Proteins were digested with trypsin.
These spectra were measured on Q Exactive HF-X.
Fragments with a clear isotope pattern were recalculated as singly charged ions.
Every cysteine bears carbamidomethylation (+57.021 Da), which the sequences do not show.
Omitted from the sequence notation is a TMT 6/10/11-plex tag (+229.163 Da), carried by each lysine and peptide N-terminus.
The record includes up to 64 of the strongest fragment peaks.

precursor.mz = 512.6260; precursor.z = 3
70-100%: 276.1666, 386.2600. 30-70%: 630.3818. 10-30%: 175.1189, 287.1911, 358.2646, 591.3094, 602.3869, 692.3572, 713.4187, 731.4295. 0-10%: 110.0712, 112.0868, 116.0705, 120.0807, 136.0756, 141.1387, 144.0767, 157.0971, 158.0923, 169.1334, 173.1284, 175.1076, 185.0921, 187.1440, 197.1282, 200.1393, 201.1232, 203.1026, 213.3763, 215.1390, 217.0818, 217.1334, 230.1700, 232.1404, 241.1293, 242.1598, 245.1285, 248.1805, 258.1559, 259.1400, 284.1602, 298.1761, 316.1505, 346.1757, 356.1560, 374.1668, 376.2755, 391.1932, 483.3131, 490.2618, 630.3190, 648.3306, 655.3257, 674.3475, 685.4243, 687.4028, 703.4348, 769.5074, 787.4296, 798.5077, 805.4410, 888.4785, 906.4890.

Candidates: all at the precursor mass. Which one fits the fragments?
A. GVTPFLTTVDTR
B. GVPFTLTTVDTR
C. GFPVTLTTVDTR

B fits best. In terms of matched b and y ions, the counts are 10 for A, 13 for B and 11 for C.

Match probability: 0.99
What each peak is: 386.2600 [b2], 276.1666 [y2], 630.3818 [b4], 692.3572 [y6], 731.4295 [b5], 713.4187 [b5-H2O], 358.2646 [a2], 591.3094 [y5], 602.3869 [a4], 175.1189 [y1], 287.1911 [b1], 230.1700 [intact tag], 187.1440 [TL-CO internal], 490.2618 [y4], 391.1932 [y3], 703.4348 [a5], 259.1400 [y2-NH3], 805.4410 [y7], 158.0923 [y1-NH3], 120.0807 [Imm-F], 185.0921 [TT-H2O internal], 173.1284 [TV-CO internal], 374.1668 [y3-NH3], 483.3131 [b3], 906.4890 [y8], 203.1026 [TT internal], 215.1390 [TL internal], 175.1076 [TT-CO internal], 217.0818 [DT internal], 217.1334 [PF-CO internal], 787.4296 [y7-H2O], 258.1559 [y2-H2O], 346.1757 [PFT internal], 316.1505 [TVD internal], 112.0868 [Imm-R-NH3], 201.1232 [TV internal], 197.1282 [VP internal], 674.3475 [y6-H2O], 888.4785 [y8-H2O], 169.1334 [VP-CO internal], 245.1285 [PF internal]